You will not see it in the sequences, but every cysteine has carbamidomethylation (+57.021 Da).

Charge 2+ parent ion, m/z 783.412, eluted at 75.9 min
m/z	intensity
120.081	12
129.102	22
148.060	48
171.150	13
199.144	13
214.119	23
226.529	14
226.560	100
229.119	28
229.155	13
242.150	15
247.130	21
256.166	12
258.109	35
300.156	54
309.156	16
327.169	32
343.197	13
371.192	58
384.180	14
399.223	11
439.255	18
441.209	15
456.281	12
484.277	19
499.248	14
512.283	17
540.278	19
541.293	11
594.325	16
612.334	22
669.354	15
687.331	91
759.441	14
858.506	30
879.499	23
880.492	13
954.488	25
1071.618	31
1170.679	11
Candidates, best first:
1. LDAALQGPLPTQGGVE	0.99
Modified residues: none
Molecular formula: C68H112N18O24
Theoretical neutral mass: 1564.8097 Da
Share of listed intensity explained: 62%
Protein: Fervidolysin (fls, Q93LQ6)
Residues: 461-476
Protein's organism: Fervidobacterium pennivorans
Measured neutral mass: 1564.809 Da
Order not shown by the fragments: L1-D2, P8-L9, P10-G14
Fragment assignments: 148.060: y1 | 247.130: y2 | 687.331: y7 | 954.488: y10 | 229.119: b2 | 300.156: b3 | 371.192: b4 | 484.277: b5 | 612.334: b6 | 669.354: b7 | 879.499: b9 | 594.325: b6-H2O | 343.197: a4 | 456.281: a5 | 214.119: int. GGV | 242.150: int. LQ | 256.166: int. AAL | 258.109: int. DAA | 309.156: int. PTQ-H2O | 327.169: int. PTQ | 441.209: int. PTQGG | 540.278: int. PTQGGV

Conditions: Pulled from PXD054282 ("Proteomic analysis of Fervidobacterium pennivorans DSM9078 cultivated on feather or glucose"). The sample was taken from Fervidobacterium pennivorans DSM 9078. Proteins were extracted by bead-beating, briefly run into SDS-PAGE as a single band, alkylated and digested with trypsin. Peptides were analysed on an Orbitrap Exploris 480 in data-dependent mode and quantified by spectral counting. Conditions of this sample: strain: DSM 9078; genome: CP003260. Proteins were cut into peptides with trypsin. Instrument for these spectra: Orbitrap Exploris 480.